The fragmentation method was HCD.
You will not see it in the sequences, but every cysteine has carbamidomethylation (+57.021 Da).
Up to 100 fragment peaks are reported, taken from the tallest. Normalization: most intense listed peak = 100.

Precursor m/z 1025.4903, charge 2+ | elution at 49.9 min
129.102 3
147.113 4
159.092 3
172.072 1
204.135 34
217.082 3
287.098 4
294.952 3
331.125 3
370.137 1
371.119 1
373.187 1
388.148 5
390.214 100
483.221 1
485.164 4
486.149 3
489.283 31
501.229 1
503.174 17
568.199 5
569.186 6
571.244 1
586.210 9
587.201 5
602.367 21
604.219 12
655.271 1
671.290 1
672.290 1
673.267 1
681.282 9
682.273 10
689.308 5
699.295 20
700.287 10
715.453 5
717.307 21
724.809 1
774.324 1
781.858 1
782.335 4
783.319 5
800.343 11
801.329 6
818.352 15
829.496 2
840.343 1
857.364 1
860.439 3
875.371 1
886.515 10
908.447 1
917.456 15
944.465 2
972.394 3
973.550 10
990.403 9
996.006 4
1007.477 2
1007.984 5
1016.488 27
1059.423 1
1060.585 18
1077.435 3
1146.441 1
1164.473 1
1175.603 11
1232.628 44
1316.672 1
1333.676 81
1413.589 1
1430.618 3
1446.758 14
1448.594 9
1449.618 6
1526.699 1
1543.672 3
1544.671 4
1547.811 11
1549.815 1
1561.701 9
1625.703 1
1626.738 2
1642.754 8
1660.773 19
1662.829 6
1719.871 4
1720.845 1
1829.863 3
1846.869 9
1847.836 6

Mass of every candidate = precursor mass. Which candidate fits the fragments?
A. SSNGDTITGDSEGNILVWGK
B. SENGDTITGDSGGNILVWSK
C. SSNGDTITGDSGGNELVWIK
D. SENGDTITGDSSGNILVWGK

Choose D, SENGDTITGDSSGNILVWGK. Count the b and y ions that match: 13 for A, 22 for B, 1 for C and 33 for D.

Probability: 99%
Ion assignments: y1 (147.113) | y2 (204.135) | y3 (390.214) | y4 (489.283) | y5 (602.367) | y6 (715.453) | y7 (829.496) | y8 (886.515) | y9 (973.550) | y10 (1060.585) | y11 (1175.603) | y12 (1232.628) | y13 (1333.676) | y14 (1446.758) | y15 (1547.811) | y16 (1662.829) | y17 (1719.871) | y17 2+ (860.439) | y18 2+ (917.456) | b2 (217.082) | b3 (331.125) | b4 (388.148) | b5 (503.174) | b6 (604.219) | b7 (717.307) | b8 (818.352) | b9 (875.371) | b10 (990.403) | b11 (1077.435) | b12 (1164.473) | b16 (1561.701) | b17 (1660.773) | b18 (1846.869) | y1-H2O (129.102) | y3-NH3 (373.187) | y18-H2O 2+ (908.447) | b4-H2O (370.137) | b4-NH3 (371.119) | b5-H2O (485.164) | b5-NH3 (486.149) | b6-H2O (586.210) | b6-NH3 (587.201) | b7-H2O (699.295) | b7-NH3 (700.287) | b8-H2O (800.343) | b8-NH3 (801.329) | b9-H2O (857.364) | b10-H2O (972.394) | b11-H2O (1059.423) | b12-H2O (1146.441) | b15-H2O (1430.618) | b16-H2O (1543.672) | b16-NH3 (1544.671) | b17-H2O (1642.754) | a7 (689.308) | p-H2O 2+ (1016.488) | NG internal (172.072) | NGD internal (287.098) | immonium W (159.092)